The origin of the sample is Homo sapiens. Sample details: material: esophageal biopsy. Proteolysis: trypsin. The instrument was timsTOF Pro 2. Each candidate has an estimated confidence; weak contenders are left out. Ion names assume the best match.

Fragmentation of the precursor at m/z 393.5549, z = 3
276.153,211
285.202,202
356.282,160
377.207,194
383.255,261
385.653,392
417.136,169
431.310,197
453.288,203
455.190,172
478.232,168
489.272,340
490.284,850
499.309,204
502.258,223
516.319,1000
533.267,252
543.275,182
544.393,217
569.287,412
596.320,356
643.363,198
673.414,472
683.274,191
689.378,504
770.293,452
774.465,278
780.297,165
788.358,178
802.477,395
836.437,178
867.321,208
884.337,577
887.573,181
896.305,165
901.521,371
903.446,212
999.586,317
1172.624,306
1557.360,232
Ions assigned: 276.153 is y2, 285.202 is b2, 356.282 is a3, 377.207 is y3, 490.284 is y4, 689.378 is b5
Candidate: RKVDW(+3.99)LTEK
Estimated confidence: 0.85
Formula: C52H87N15O16
Calculated mass: 1177.6455 Da
Precursor error: -2.2 ppm
Intensity explained: 18%
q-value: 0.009
Residues whose order the peaks leave open: R1-K2, V3-W5, E8-K9